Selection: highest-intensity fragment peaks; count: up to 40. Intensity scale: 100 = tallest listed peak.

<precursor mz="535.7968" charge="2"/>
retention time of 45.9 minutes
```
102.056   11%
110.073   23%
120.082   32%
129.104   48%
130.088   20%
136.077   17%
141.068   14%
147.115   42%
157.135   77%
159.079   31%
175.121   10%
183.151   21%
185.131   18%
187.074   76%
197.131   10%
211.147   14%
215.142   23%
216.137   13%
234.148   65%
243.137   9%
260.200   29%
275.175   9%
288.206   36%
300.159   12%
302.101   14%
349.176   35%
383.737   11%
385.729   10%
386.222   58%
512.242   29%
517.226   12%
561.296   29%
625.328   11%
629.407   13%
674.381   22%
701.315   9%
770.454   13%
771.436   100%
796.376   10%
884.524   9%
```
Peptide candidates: {"GELPLGEN(+0.98)LK": "strong"}
Mods: deamidation on N8 | Chemical formula: C47H79N11O17 | Calculated mass: 1069.5655 Da | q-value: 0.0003 | Neutral mass: 1069.579 Da | Residues whose order the peaks leave open: G1-E2, G6-N8
Fragment assignments: 102.056 is E immonium | 129.104 is y1-18 | 130.088 is y1-17 | 147.115 is y1 | 159.079 is a2 | 183.151 is internal-LP-28 | 187.074 is b2 | 211.147 is internal-LP | 215.142 is internal-EL-28 | 243.137 is internal-EL | 260.200 is y2 | 300.159 is b3 | 302.101 is internal-GEN(+0.98) | 386.222 is y7^2 | 512.242 is internal-PLGEN(+0.98) | 561.296 is y5 | 625.328 is internal-PLGEN(+0.98)L | 674.381 is y6 | 771.436 is y7 | 884.524 is y8

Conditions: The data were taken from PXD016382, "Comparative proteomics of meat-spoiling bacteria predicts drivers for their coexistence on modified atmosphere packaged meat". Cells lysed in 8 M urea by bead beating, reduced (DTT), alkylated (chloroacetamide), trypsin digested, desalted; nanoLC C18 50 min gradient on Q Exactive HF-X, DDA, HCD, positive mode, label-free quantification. Sample conditions: material: bacterial cells; medium: meat simulation medium; time: exponential growth phase. Proteins were proteolysed with trypsin. Acquisition details: instrument Q Exactive HF-X, fragmentation HCD.